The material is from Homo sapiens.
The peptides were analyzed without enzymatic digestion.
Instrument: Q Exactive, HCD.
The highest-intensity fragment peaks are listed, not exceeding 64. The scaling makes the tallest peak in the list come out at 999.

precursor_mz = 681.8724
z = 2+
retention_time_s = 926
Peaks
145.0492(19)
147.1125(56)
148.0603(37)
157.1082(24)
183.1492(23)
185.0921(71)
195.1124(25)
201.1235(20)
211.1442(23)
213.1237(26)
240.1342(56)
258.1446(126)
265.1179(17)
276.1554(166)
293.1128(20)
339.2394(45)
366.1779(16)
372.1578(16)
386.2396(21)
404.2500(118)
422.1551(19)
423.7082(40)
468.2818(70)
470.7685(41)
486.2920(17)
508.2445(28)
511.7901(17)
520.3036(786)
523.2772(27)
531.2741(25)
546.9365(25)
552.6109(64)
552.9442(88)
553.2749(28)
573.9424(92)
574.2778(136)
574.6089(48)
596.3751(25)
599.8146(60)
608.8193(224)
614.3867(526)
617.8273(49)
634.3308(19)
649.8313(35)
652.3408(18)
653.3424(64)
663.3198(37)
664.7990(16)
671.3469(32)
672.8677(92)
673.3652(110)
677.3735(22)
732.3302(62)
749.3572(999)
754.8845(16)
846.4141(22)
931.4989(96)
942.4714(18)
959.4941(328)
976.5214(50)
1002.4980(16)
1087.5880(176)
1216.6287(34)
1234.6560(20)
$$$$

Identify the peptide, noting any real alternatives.
RVYNTDPLKEK (near certain, 99%)

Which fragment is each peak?
y1 +K (147.1125); y2 +E (276.1554); y3 +K (404.2500); y5 +PL (614.3867); b5 (634.3308); b6 +D (749.3572); b7 +P (846.4141); b7++ (423.7082); b8 +L (959.4941); b9 +K (1087.5880); b10 +E (1216.6287); b10++ (608.8193); y2-H2O (258.1446); y3-H2O (386.2396); y5-H2O (596.3751); b6-NH3 (732.3302); b6-H2O++ (366.1779); b8-NH3 (942.4714); b10-H2O++ (599.8146); a8 (931.4989); p-H2O++ (672.8677); p-NH3++ (673.3652); internal PL-CO (183.1492); internal PL (211.1442); internal PLK (339.2394); internal PLKE (468.2818)